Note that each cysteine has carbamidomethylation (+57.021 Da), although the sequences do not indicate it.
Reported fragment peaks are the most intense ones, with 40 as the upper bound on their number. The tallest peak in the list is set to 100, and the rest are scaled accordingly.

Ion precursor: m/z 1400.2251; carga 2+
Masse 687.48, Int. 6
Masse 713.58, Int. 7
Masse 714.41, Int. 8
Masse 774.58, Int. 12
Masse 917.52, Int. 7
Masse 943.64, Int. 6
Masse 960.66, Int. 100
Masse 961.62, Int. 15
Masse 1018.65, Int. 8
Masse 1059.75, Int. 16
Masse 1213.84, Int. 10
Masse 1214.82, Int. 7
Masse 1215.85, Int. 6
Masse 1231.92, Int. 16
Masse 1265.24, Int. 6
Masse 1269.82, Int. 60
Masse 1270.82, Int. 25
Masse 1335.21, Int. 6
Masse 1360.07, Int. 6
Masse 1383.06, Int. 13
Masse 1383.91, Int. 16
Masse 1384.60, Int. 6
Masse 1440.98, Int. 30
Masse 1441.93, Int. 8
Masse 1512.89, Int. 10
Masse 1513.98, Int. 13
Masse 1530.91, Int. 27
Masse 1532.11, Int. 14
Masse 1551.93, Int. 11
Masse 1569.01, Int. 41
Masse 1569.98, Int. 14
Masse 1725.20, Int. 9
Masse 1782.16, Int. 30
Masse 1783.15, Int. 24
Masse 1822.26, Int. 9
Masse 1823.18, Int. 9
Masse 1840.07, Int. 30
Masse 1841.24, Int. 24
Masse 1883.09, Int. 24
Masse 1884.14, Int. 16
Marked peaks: 687.48 -> y6, 774.58 -> y7 +S, 960.66 -> y9 +GE, 1059.75 -> y10 +V, 1269.82 -> y12 +PL, 1383.91 -> y13 +N, 1440.98 -> y14 +G, 1569.01 -> y15 +Q, 1725.20 -> y17 +GV, 1782.16 -> y18 +G, 1883.09 -> y19 +T, 917.52 -> b8, 1018.65 -> b9 +T, 1231.92 -> b12 +GGV, 1360.07 -> b13 +Q, 1530.91 -> b15 +GN, 1840.07 -> b18 +PLV, 943.64 -> y9-17, 1551.93 -> y15-17, 713.58 -> b7-18, 714.41 -> b7-17, 1213.84 -> b12-18, 1512.89 -> b15-18, 1513.98 -> b15-17, 1822.26 -> b18-18, 961.62 -> y9 iso1, 1270.82 -> y12 iso1, 1441.93 -> y14 iso1, 1569.98 -> y15 iso1, 1783.15 -> y18 iso1, 1823.18 -> b18-18 iso1, 1841.24 -> b18 iso1, 1884.14 -> y19 iso1
First choice: VVANTFVWTGGVQGNPLVGESGLEVNR (fairly high, 90%)
Modifications: none; Elemental formula: C124H195N35O39; Matched intensity: 92%; Organism: Bacillus subtilis; Observed mass: 2798.436 Da; Order not shown by the fragments: V1-W8, G11-V12, P16-L17, G19-E20, G22-R27

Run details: Sample from Bacillus subtilis subsp. subtilis str. 168. Conditions of this sample: strain: 168 trp+; material: cells (intracellular proteins); extract: Arg-C digest; method: LTQ Orbitrap Elite, CID. Fragmentation = CID. Fragment tolerance: 0.5 m/z.